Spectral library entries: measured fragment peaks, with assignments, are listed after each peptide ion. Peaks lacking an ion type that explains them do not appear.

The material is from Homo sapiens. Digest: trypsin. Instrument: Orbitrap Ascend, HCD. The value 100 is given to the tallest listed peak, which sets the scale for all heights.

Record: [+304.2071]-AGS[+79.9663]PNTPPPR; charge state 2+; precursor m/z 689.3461
175.12(2) <y1>; 255.14(2) <y2-NH3>; 272.17(2) <y2>; 348.26(1) <a1>; 352.20(4) <y3-NH3>; 369.22(2) <y3>; 376.25(4) <b1>; 433.27(2) <b2>; 449.25(7) <y4-NH3>; 466.28(35) <y4>
502.29(32) <b3-H3PO4>; 567.32(4) <y5>; 640.36(100) <precursor-H3PO4^2+>; 680.34(14) <precursor-H2O^2+>; 713.39(2) <b5-H3PO4>; 760.41(3) <y7-H2O>; 761.39(2) <y7-NH3>; 778.42(46) <y7>; 811.37(2) <b5>; 814.44(6) <b6-H3PO4>
894.40(7) <b6-H2O>; 904.46(3) <y9-H3PO4>
Match confidence: confident